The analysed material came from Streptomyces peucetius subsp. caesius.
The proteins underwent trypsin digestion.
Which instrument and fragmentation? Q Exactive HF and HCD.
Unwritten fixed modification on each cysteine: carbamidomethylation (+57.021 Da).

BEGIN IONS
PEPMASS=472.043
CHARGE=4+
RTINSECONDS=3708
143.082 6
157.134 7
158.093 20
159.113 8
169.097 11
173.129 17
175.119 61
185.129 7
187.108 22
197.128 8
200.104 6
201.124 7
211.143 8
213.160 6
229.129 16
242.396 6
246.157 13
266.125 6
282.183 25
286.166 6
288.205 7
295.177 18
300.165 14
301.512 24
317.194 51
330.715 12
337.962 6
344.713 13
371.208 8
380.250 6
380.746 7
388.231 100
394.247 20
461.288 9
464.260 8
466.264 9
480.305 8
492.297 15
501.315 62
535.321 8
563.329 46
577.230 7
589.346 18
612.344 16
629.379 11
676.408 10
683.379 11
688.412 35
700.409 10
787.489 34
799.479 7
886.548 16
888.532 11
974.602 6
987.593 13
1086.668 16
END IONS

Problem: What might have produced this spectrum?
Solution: VSIPLIHQVVVAQLAAAR (99%)

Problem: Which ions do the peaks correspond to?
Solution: 388.231 [y(4)]; 501.315 [y(5)]; 175.119 [y(1)]; 317.194 [y(3)]; 688.412 [y(13)^2]; 282.183 [b(3)-18]; 187.108 [b(2)]; 158.093 [y(1)-17]; 589.346 [int(PLIHQ)]; 173.129 [int(SI-28)]; 229.129 [y(2)-17]; 1086.668 [b(10)]; 612.344 [y(6)-17]; 492.297 [int(LIHQ)]; 300.165 [y(3)-17]; 246.157 [y(2)]; 987.593 [b(9)]; 683.379 [y(7)-17]; 169.097 [b(2)-18]; 888.532 [b(8)]; 629.379 [y(6)]; 700.409 [y(7)]; 461.288 [int(PLIH)]; 535.321 [b(10)-17^2]; 371.208 [y(4)-17]; 159.113 [a(2)]; 464.260 [int(HQVV)]; 211.143 [int(IP)]; 157.134 [int(LA-28)]; 201.124 [int(SI)]; 185.129 [int(LA)]; 799.479 [y(8)]; 143.082 [int(AA)]; 266.125 [int(HQ)]; 200.104 [int(AQ)]

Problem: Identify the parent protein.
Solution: Large ribosomal subunit protein uL4 (rplD, A0ABY6IA68), residues 28 to 45.

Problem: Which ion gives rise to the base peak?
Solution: The ion y(4) gives the peak at m/z 388.231; it corresponds to the last 4 residues (AAAR), charge 1+.

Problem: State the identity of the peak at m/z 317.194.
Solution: You are looking at y(3) at m/z 317.194, which corresponds to the last 3 residues (AAR), charge 1+.

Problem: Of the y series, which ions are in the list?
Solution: y1, y2, y3, y4, y5, y6, y7, y8 and y13.